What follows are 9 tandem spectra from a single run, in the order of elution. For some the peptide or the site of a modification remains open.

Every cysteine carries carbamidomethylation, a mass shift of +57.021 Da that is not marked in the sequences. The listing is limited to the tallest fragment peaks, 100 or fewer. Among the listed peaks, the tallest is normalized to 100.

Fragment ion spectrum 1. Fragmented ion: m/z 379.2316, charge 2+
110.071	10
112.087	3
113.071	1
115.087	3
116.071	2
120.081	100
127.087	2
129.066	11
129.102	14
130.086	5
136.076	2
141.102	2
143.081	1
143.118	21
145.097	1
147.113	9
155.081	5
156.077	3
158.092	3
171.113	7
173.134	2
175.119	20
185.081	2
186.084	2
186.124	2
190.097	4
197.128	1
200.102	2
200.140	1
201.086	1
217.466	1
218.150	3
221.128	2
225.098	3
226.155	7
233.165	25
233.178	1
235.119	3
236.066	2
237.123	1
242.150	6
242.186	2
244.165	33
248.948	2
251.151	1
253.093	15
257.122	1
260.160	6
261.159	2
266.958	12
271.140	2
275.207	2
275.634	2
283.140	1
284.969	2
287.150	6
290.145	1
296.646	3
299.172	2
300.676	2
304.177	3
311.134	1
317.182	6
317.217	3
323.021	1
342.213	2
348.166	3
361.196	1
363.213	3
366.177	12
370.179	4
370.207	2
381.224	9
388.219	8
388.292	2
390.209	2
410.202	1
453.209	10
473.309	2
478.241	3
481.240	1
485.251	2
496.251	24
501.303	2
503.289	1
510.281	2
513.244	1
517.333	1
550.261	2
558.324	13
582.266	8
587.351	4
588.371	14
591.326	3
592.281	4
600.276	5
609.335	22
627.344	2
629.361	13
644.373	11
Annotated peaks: y1 = 147.11, y2 = 218.15, y3 = 317.22, y5 = 473.31, y6 = 587.35, y7 = 644.37, b2 = 171.11, y1-H2O = 129.10, y1-NH3 = 130.09, y2-H2O = 200.14, y7-NH3 = 627.34, a2 = 143.12
Best candidate: LGNGVVAK
Certainty: good

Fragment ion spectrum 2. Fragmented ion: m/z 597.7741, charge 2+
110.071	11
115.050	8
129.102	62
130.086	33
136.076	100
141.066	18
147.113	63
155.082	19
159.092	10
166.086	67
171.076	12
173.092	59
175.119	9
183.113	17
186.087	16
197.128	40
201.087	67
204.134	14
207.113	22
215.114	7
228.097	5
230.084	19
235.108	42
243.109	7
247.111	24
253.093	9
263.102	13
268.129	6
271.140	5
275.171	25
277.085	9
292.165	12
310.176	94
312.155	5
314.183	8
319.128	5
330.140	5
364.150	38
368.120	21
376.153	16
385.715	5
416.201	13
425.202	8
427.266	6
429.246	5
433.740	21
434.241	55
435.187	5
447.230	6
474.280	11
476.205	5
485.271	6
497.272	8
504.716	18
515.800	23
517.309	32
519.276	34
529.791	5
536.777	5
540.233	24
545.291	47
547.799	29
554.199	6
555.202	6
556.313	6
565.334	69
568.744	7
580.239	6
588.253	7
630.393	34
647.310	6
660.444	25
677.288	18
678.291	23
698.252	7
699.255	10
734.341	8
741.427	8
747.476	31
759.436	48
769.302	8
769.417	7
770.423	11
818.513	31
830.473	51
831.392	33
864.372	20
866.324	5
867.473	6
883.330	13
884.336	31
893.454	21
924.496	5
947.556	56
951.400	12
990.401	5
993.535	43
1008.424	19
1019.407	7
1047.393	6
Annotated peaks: y1 = 175.12, y5 = 647.31, y6 = 734.34, y7 = 831.39, y7²⁺ = 416.20, b2 = 263.10, b3 = 364.15, a2 = 235.11
Best candidate: DFTPSTQENR
Certainty: fair
Another precursor seems to contribute: GGAGSWHDDYK (2+), giving b2 = 115.05, y1 = 147.11, b3 = 186.09, b4 = 243.11, y2 = 310.18, b5 = 330.14, y3 = 425.20, y4 = 540.23, y5 = 677.29, b9 = 883.33

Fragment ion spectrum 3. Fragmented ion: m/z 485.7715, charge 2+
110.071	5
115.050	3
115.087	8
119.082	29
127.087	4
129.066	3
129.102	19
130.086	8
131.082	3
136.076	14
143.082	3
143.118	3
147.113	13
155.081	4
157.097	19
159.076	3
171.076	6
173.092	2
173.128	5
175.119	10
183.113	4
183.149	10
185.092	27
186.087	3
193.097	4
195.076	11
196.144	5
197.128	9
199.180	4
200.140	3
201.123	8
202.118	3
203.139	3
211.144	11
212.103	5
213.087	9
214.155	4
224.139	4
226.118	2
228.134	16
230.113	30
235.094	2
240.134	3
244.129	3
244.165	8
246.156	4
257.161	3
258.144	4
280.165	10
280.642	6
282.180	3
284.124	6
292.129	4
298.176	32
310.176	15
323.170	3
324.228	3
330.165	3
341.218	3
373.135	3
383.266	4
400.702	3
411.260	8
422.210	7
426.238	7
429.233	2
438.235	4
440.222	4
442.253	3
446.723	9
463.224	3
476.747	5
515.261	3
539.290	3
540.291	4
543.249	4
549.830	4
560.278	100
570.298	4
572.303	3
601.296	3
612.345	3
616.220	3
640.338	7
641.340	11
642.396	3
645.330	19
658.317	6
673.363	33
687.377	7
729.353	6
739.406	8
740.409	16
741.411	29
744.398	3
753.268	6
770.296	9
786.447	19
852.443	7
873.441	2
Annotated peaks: y1 = 175.12, y4 = 463.22, y5 = 560.28, y5²⁺ = 280.64, y6 = 673.36, y7 = 786.45, y8²⁺ = 442.25, b2 = 185.09, b3 = 298.18, b4 = 411.26, y5-NH3 = 543.25, b3-H2O = 280.17, a2 = 157.10, a4 = 383.27, internal PIL = 324.23
Best candidate: SPILPNSSR
Certainty: good

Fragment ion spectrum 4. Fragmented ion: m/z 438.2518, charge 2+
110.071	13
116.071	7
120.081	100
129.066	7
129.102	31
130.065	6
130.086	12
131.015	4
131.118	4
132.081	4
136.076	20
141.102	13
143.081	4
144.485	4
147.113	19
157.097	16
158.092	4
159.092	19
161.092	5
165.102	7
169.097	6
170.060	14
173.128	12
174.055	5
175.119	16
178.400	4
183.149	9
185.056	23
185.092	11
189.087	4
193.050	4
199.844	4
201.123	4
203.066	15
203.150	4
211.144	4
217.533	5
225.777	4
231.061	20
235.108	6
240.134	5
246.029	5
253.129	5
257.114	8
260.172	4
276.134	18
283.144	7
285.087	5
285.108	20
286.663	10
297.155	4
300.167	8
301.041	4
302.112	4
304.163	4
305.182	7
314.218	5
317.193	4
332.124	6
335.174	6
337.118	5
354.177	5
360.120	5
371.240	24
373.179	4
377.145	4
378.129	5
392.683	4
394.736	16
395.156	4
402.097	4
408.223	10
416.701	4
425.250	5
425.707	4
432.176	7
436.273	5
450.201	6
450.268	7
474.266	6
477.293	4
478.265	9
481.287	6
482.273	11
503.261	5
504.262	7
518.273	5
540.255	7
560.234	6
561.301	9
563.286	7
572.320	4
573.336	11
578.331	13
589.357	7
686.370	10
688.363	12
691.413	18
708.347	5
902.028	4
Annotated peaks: y1 = 147.11, y4 = 450.27, y5 = 578.33, y6 = 691.41, y7²⁺ = 394.74, b2 = 185.09, y1-H2O = 129.10, y1-NH3 = 130.09, y5-NH3 = 561.30, b4-H2O = 408.22, a2 = 157.10, internal GFV = 304.16, immonium F = 120.08
Best candidate: SPIQGFVK
Certainty: fair

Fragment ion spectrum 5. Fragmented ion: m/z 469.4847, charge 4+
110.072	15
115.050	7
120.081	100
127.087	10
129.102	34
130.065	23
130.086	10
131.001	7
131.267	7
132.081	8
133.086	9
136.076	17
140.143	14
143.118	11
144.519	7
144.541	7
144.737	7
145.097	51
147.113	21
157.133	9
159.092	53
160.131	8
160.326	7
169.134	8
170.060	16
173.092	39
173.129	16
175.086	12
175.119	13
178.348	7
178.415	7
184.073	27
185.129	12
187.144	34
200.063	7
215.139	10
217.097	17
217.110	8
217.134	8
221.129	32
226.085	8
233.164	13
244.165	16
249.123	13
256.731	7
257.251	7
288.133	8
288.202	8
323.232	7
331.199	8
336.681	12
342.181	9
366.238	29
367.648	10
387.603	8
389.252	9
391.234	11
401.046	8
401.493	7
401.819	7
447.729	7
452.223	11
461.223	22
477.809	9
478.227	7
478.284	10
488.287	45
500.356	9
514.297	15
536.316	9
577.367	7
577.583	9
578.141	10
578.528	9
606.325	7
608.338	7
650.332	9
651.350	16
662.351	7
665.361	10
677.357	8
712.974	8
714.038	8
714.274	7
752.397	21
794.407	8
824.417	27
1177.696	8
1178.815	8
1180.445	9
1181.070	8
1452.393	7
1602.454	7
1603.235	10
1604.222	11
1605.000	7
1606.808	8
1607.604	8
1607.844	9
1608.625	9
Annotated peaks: no ion series assigned
Best candidate: no peptide assigned

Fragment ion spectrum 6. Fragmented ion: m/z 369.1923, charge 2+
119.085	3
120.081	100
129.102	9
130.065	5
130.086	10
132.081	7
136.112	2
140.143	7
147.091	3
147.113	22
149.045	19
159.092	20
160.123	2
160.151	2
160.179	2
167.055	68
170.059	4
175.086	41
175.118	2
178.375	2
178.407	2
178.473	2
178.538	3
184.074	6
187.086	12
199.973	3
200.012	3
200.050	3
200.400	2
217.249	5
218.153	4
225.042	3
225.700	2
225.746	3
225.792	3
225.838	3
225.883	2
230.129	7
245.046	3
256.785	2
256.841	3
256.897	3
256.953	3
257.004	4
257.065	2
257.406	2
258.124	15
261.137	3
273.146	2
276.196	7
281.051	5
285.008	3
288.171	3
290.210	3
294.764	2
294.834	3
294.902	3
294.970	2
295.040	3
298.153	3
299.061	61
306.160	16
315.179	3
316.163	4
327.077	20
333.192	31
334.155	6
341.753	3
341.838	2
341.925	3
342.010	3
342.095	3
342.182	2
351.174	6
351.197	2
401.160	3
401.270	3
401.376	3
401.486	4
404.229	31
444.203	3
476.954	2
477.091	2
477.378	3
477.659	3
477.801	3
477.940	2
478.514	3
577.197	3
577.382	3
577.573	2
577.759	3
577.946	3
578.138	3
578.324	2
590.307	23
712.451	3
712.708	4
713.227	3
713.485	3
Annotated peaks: no ion series assigned
Best candidate: unassigned

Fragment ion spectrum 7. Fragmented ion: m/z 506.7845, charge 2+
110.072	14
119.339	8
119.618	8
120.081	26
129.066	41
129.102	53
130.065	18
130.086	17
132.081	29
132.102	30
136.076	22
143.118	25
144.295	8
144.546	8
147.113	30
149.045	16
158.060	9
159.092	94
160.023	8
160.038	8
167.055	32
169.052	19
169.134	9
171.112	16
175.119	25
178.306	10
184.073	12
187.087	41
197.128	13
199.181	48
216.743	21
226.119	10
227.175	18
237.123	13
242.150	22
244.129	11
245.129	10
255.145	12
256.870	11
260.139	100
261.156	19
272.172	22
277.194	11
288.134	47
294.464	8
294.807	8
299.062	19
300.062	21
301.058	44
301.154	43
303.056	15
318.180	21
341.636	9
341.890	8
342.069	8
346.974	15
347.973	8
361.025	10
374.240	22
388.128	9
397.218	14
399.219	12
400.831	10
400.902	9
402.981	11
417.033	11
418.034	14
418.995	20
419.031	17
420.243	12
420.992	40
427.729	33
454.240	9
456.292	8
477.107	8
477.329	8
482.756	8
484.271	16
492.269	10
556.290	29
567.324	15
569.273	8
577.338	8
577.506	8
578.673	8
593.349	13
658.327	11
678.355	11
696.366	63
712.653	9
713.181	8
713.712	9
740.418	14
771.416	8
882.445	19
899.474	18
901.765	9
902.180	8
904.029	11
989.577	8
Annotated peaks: y1 = 147.11, y5 = 658.33, y6 = 771.42, y7 = 899.47, b2 = 242.15, y1-H2O = 129.10, y1-NH3 = 130.09, y7-NH3 = 882.45, immonium H = 110.07
Best candidate: LQIHTLCK
Certainty: fair

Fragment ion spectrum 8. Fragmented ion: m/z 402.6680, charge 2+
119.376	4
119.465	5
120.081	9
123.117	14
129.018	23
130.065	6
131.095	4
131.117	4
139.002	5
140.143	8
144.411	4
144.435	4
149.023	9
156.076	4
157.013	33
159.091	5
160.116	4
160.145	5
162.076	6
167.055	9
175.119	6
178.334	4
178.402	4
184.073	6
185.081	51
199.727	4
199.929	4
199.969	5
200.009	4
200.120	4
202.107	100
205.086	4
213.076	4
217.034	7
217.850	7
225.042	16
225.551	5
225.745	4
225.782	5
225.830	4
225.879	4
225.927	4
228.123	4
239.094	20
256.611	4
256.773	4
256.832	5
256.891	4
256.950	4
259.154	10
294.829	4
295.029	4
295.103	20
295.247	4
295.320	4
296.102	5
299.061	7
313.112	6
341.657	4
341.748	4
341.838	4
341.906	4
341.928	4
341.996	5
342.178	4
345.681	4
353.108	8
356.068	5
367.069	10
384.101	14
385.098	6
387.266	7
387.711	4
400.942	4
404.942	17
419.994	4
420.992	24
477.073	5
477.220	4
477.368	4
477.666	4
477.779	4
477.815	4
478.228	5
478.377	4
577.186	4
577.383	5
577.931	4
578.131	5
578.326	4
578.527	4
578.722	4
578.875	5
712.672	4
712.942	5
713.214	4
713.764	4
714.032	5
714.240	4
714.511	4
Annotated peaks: no ion series assigned
Best candidate: unassigned

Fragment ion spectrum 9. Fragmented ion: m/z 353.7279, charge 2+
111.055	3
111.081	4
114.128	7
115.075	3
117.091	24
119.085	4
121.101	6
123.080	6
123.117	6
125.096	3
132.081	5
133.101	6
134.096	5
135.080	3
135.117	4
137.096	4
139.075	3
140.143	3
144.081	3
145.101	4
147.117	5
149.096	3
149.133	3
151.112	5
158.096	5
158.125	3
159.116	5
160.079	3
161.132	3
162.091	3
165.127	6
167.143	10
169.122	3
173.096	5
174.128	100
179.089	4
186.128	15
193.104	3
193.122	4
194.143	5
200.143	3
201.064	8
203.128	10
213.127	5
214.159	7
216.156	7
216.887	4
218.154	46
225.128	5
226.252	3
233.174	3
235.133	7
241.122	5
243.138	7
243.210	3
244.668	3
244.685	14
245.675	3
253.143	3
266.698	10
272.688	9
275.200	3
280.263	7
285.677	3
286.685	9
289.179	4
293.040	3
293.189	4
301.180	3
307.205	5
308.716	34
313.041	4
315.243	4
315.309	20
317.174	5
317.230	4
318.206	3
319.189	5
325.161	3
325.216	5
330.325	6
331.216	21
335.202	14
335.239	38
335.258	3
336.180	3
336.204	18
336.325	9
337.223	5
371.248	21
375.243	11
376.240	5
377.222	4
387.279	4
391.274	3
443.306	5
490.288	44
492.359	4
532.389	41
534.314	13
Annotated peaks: no ion series assigned
Best candidate: no confident match

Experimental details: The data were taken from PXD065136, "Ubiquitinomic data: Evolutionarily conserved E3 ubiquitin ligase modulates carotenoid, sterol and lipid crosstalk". The sample was taken from Phaffia rhodozyma. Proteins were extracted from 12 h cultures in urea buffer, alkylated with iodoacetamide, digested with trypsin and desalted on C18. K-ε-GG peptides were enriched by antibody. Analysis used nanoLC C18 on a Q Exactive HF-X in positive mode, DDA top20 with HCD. The sample: strain: CBS 6938; material: cells; time: 12 h culture; extract: K-ε-GG ubiquitin remnant peptide enrichment. The protein sample was treated with trypsin for digestion. Tandem mass spectra were obtained on Q Exactive HF-X by means of HCD fragmentation.